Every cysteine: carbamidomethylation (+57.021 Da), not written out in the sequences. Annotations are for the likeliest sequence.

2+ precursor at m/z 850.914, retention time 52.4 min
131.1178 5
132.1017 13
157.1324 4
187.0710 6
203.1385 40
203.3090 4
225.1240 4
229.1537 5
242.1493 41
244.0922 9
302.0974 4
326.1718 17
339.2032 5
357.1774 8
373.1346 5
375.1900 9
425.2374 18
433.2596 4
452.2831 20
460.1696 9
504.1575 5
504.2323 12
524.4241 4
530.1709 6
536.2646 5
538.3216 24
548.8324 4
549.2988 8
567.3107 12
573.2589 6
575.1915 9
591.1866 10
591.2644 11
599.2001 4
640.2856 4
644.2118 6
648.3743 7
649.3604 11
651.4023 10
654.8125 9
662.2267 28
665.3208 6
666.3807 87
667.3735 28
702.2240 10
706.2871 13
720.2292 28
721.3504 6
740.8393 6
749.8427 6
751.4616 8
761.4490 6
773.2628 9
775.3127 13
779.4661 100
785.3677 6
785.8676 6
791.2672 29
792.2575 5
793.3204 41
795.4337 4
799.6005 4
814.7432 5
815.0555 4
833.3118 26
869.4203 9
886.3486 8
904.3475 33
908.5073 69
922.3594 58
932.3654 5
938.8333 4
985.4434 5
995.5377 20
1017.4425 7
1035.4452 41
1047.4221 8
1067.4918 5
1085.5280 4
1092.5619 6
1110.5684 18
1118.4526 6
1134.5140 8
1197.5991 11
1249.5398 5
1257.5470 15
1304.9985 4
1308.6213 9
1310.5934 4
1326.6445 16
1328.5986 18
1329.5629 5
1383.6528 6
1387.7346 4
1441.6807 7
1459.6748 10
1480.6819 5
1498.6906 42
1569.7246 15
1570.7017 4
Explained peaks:
y1: 132.1017
internal-EG: 187.0710
y2: 203.1385
b2-NH3: 225.1240
b2: 242.1493
internal-GDA: 244.0922
internal-EGD: 302.0974
internal-PLD: 326.1718
b3: 339.2032
y4-H2O: 357.1774
internal-EGDA: 373.1346
y4: 375.1900
internal-PLDV: 425.2374
b4: 452.2831
y5: 504.2323
internal-PLDVI: 538.3216
b5-H2O: 549.2988
b5: 567.3107
y6: 591.2644
b6-H2O: 648.3743
b6-NH3: 649.3604
b6: 666.3807
y7: 706.2871
b7-H2O: 761.4490
y8-H2O: 775.3127
b7: 779.4661
y8: 793.3204
y9-H2O: 904.3475
b8: 908.5073
y9: 922.3594
b9: 995.5377
y10-H2O: 1017.4425
y10: 1035.4452
b10-H2O: 1092.5619
b10: 1110.5684
y11: 1134.5140
b11: 1197.5991
y12: 1249.5398
b12-H2O: 1308.6213
b12: 1326.6445
b13: 1383.6528
y14-H2O: 1441.6807
y14: 1459.6748
b14-H2O: 1480.6819
b14: 1498.6906
b15: 1569.7246
y15-NH3: 1570.7017
Interpretation: LQPLDVIESDSEGDAI (prob. 99%)
Modifications: none; Theoretical neutral mass: 1699.8152 Da; Intensity explained: 68%; Order taken from the database: L1-Q2

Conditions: Recorded for this sample: run type: standard. MS/MS fragmentation: HCD. These are synthetic peptides, not a digest.